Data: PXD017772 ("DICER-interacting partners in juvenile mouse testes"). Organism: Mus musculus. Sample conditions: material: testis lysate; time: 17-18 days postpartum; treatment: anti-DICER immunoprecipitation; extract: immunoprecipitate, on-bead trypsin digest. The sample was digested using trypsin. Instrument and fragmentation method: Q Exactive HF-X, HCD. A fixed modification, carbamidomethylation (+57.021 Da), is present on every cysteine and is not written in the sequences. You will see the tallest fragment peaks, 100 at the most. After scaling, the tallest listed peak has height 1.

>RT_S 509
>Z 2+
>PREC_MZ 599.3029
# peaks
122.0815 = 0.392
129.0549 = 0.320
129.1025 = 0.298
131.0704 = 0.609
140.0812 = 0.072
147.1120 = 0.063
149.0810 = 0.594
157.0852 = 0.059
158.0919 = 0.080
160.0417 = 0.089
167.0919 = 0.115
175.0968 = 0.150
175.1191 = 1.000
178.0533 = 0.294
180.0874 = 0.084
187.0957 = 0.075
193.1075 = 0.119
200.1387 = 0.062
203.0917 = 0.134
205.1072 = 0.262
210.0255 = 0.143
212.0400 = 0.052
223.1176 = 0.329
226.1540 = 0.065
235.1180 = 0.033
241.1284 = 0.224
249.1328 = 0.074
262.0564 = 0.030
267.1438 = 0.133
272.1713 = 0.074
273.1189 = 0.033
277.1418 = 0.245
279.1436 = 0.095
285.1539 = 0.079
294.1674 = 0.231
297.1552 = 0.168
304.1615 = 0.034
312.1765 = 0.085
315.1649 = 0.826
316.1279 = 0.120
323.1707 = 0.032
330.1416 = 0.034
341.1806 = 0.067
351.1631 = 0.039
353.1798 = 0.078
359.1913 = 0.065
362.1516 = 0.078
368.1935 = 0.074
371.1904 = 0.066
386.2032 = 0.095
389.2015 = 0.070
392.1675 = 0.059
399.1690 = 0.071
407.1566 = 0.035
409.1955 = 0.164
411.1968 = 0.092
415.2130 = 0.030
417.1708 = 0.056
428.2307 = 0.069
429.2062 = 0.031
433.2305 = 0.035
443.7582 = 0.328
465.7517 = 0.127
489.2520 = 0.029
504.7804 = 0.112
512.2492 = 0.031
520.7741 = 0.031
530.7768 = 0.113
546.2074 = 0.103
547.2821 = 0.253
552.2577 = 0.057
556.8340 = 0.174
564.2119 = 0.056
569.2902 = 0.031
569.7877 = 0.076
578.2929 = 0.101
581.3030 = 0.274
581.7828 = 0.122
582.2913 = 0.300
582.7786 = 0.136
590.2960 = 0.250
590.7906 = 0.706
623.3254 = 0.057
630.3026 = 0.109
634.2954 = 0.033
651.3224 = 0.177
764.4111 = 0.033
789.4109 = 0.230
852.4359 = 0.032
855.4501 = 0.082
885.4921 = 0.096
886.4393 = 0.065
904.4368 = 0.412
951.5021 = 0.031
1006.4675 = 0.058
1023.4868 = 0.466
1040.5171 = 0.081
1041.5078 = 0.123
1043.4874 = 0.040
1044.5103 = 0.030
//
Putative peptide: HRDLELSGDR
Probability correct: 99%
Chemical formula: C48H80N18O18 | Backbone bonds with an ion: 6 of 9 | Protein match: Homocysteine-responsive endoplasmic reticulum-resident ubiquitin-like domain member 1 protein (Herpud1, Q9JJK5) | Residues: 21-30 | Organism: Mus musculus | Precursor neutral mass: 1196.591 Da | Order not fixed by the main ion series: L4-E5, S7-D9
Labelled peaks: 175.1191: y1; 547.2821: y5; 789.4109: y7; 904.4368: y8; 530.7768: y9²⁺; 294.1674: b2; 409.1955: b3; 651.3224: b5; 764.4111: b6; 1023.4868: b9; 512.2492: b9²⁺; 158.0919: y1-NH3; 273.1189: y2-NH3; 330.1416: y3-NH3; 417.1708: y4-NH3; 386.2032: y7-H2O²⁺; 277.1418: b2-NH3; 392.1675: b3-NH3; 634.2954: b5-NH3; 1006.4675: b9-NH3; 623.3254: a5; 590.2960: precursor-H2O²⁺; 590.7906: precursor-NH3²⁺